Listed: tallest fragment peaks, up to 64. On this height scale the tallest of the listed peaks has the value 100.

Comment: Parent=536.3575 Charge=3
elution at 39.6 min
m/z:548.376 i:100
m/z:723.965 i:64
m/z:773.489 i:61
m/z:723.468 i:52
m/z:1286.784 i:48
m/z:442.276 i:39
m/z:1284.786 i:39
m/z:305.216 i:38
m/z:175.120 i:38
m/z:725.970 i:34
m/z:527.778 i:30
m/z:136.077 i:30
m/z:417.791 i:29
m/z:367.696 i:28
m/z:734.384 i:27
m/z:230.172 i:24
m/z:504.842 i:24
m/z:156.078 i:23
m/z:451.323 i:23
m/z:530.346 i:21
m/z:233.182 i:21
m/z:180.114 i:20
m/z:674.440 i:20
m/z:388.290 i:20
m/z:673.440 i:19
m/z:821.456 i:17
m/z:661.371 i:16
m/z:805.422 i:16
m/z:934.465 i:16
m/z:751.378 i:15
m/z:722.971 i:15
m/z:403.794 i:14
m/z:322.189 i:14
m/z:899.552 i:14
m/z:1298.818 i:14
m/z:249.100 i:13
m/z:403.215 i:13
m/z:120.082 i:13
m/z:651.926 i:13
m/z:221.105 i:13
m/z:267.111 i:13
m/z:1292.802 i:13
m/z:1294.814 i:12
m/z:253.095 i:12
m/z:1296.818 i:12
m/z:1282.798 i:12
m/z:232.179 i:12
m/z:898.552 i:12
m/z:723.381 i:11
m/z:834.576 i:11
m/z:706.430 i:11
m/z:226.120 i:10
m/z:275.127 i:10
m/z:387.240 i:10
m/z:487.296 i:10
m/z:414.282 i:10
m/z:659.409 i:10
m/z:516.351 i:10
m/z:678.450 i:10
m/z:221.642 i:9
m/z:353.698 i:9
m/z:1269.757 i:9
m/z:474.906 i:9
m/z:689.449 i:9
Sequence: [TMTpro]-K[TMTpro]PPAGPK[TMTpro] 65% / [TMTpro]-PK[TMTpro]PAGPK[TMTpro] 5%
Measured neutral mass: 1606.051 Da
Peak assignments for the first candidate: 451.32 is y1, 548.38 is y2, 773.49 is y5, 834.58 is b2, 417.79 is b2++, 530.35 is b5++, 659.41 is y4-NH3, 305.22 is cleaved tag

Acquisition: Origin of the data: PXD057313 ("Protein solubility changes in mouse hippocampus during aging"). The sample derives from Mus musculus. Experimental condition: run type: fraction series; material: hippocampus; fraction: 20. The enzyme used for digestion was trypsin. How were the spectra acquired? On Orbitrap Exploris 480, using HCD.